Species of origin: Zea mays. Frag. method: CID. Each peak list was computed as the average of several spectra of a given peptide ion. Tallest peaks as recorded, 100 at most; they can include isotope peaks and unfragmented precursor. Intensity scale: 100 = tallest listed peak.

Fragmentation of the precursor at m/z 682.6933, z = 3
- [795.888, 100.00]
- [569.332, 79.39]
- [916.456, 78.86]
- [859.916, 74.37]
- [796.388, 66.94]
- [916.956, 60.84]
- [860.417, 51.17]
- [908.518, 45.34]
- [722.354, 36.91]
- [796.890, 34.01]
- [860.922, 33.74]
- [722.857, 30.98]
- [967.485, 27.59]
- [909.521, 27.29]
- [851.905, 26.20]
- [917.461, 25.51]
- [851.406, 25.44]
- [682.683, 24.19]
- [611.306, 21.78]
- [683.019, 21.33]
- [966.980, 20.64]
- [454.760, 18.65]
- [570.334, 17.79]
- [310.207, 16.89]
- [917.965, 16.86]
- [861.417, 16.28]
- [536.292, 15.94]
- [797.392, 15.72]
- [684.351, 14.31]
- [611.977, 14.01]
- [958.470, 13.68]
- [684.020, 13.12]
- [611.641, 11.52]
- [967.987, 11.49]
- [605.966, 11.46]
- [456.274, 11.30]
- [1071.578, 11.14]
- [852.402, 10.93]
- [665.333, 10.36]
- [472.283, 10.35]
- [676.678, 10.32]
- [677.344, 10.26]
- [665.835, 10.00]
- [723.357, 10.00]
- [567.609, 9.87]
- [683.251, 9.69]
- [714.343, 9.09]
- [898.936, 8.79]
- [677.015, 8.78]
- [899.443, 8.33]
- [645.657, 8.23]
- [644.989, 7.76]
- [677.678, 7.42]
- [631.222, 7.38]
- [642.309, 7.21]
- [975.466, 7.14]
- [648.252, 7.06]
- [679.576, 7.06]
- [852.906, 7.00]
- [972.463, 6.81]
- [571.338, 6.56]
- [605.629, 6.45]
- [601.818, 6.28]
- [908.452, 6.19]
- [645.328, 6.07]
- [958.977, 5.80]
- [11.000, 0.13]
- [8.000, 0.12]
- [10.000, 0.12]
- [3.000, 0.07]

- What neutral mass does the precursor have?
  Using (m/z − 1.00728) × 3, the mass is 2045.058 Da.

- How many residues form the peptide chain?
  It contains 17 residues.

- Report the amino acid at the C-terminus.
  R = arginine.

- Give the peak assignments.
  472.283 y4; 569.332 y5 +P; 908.518 y8 +PNK; 454.760 y8^2; 1071.578 y9 +Y; 536.292 y9^2; 665.333 y11^2 +EE; 722.354 y12^2 +N; 795.888 y13^2 +F; 859.916 y14^2 +Q; 916.456 y15^2 +L; 611.306 y15^3; 966.980 y16^2 +T; 644.989 y16^3; 456.274 b4; 975.466 b8; 851.406 y14-17^2; 310.207 b3-18; 676.678 parent-18^3; 682.683 parent^3; 570.334 y5 isotope; 571.338 y5 2nd isotope; 611.641 y15^3 isotope; 611.977 y15^3 2nd isotope; 645.328 y16^3 isotope; 645.657 y16^3 2nd isotope; 665.835 y11^2 isotope; 677.015 parent-18^3 isotope; 677.344 parent-18^3 2nd isotope; 677.678 parent-18^3 3rd isotope; 683.019 parent^3 isotope; 722.857 y12^2 isotope; 723.357 y12^2 2nd isotope; 796.388 y13^2 isotope; 796.890 y13^2 2nd isotope; 797.392 y13^2 3rd isotope; 851.905 y14-17^2 isotope; 852.402 y14-17^2 2nd isotope; 852.906 y14-17^2 3rd isotope; 860.417 y14^2 isotope; 860.922 y14^2 2nd isotope; 861.417 y14^2 3rd isotope; 909.521 y8 isotope; 916.956 y15^2 isotope; 917.461 y15^2 2nd isotope; 917.965 y15^2 3rd isotope; 967.485 y16^2 isotope; 967.987 y16^2 2nd isotope

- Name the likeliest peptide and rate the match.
  LTLQFNEEYPNKPPTVR
Probability correct: 99%
Other possibilities: none